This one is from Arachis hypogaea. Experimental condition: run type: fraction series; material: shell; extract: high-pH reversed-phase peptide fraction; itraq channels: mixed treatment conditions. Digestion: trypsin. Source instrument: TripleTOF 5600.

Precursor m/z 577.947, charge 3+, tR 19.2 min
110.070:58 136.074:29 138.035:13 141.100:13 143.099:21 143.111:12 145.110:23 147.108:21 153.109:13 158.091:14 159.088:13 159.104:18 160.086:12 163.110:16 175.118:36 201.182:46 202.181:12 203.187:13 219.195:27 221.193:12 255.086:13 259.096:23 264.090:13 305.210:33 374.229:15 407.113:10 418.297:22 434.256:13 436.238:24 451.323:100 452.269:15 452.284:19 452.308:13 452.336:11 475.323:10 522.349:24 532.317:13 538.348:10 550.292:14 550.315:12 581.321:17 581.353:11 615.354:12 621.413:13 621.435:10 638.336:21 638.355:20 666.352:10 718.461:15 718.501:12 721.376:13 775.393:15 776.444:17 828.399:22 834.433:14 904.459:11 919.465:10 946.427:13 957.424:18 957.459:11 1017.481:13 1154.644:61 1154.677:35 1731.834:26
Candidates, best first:
1) (itraq8)-FEGHEYDEFVR, probability 0.99
Mods: an iTRAQ 8-plex tag on the N-terminus
Formula: C72[13C]7H110N19[15N]O24
Calculated mass: 1730.8207 Da
Explained intensity: 25%
Bond coverage: 7 of 10
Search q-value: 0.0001
Neutral mass: 1730.819 Da
Order not fixed by the main ion series: Y6-D7, E8-V10
Peak assignments: 110.070 = imm H; 136.074 = imm Y; 158.091 = y1-NH3; 175.118 = y1; 305.210 = whole tag; 452.284 = b1; 550.292 = y4; 581.321 = b2; 638.336 = b3; 775.393 = b4; 828.399 = y6; 904.459 = b5; 957.424 = y7